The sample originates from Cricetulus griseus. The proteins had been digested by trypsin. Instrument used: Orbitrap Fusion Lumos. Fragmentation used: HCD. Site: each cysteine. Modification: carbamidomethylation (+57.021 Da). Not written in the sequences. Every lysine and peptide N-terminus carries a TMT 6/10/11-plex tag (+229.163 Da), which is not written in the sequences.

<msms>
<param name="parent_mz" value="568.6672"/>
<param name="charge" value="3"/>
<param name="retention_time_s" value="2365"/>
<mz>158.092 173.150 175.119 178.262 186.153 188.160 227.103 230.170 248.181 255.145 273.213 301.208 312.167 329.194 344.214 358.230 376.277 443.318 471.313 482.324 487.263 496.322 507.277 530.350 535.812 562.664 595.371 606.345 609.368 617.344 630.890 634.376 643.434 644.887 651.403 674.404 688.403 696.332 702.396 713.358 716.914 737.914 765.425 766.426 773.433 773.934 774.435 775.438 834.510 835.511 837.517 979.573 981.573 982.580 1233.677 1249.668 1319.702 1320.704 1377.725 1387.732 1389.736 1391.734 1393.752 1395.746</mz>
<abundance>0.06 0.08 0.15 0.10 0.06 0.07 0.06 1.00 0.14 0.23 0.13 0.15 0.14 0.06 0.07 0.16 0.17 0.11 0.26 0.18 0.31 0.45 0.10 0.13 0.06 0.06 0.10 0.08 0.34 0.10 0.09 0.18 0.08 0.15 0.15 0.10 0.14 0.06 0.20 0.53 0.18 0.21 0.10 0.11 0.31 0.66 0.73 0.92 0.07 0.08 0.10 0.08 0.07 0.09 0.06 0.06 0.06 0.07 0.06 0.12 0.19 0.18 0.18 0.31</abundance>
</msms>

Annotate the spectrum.
ion	m/z
y1 +R	175.119
y3 +GP	329.194
y5 +AS	487.263
y7 +PE	713.358
y8++ +K	535.812
y9 +Y	1233.677
y9++	617.344
y11++ +GL	702.396
b1 +A	301.208
b2 +G	358.230
b3 +L	471.313
b4 +Y	634.376
b5++ +K	496.322
b7++ +PE	609.368
b8++ +A	644.887
b9++ +S	688.403
b10++ +G	716.914
y1-NH3	158.092
y2-NH3	255.145
y3-NH3	312.167
y7-NH3	696.332
a1	273.213
a3	443.318
parent-H2O+++	562.664
intact tag	230.170

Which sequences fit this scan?
AGLYKPEASGPR
ID confidence: 99%

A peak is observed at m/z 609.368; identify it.
The peak at m/z 609.368 is b7++: the first 7 residues (AGLYKPE), charge 2+.